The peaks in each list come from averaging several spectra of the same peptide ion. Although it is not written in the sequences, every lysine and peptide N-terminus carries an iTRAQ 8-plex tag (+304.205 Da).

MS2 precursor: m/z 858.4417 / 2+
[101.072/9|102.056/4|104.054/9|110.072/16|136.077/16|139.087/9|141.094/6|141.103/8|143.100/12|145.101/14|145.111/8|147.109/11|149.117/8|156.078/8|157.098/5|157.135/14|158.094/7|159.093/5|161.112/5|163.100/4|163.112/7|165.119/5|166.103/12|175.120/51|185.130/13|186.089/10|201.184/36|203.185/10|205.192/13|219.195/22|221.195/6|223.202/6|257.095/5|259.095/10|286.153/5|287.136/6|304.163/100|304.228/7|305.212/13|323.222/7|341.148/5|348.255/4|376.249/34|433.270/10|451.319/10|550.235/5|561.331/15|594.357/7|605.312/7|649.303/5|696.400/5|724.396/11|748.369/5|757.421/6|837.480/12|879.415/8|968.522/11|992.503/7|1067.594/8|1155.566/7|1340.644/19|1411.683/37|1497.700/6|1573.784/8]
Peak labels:
mz,ion
175.120,y1
304.163,y2
550.235,y4
649.303,y5
748.369,y6
879.415,y7
992.503,y8
1155.566,y9
1340.644,y11
376.249,b1
433.270,b2
561.331,b3
724.396,b4
837.480,b5
968.522,b6
1067.594,b7
158.094,y1-NH3
286.153,y2-H2O
287.136,y2-NH3
348.255,a1
696.400,a4
186.089,internal GQ
101.072,immonium Q
102.056,immonium E
104.054,immonium M
136.077,immonium Y
305.212,intact tag
Putative peptide: AGQYLMVVMDER
Match confidence: 99%
PTMs: only the fixed ones
Molecular formula: C67[13C]7H122N19[15N]O22S2
Calculated monoisotopic mass: 1714.8689 Da
Share of listed intensity explained: 51%
Bonds covered: 10 of 11
Species: Escherichia coli
Residues the ladder does not order: M9-D10

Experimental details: Sample organism: Escherichia coli. Fragmentation type: HCD.